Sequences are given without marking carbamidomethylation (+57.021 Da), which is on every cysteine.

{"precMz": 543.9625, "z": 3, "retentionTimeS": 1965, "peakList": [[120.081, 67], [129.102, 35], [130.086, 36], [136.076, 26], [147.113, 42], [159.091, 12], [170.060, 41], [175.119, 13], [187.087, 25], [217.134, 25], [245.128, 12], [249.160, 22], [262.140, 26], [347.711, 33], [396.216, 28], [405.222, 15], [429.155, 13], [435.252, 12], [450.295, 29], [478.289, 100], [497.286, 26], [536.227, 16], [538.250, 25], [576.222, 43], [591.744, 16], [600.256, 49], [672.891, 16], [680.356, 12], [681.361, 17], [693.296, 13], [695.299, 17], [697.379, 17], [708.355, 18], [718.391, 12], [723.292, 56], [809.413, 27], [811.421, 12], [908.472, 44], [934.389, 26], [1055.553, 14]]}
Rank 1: RLAHPFSLAVFEDK, almost certain, 99%
Mods: none; Formula: C76H116N20O20; Theoretical neutral mass: 1628.8675 Da; Precursor mass error: -1.1 ppm; From protein: Low-density lipoprotein receptor (LDLR, P01130); Location: 604-617; Species: Homo sapiens; Order not fixed by the main ion series: R1-H4, P5-F6, F11-E12
Fragment annotation:
y1	147.113
y2	262.140
y4	538.250
y6	708.355
y8	908.472
b4	478.289
b7++	405.222
b9++	497.286
y1-H2O	129.102
y1-NH3	130.086
y3-H2O++	187.087
b7-H2O++	396.216
a4	450.295
int. PF-CO	217.134
int. PF	245.128
Imm-F	120.081

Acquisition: Source species: Homo sapiens. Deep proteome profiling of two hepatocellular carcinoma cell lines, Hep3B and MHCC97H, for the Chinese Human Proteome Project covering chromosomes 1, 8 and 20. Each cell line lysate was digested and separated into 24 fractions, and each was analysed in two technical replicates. Sample details: run type: fraction series; strain: MHCC97H; material: cells; health: hepatocellular carcinoma; method: Q Exactive, data-dependent LC-MS/MS; fraction: fraction 16. The fragments were produced by HCD.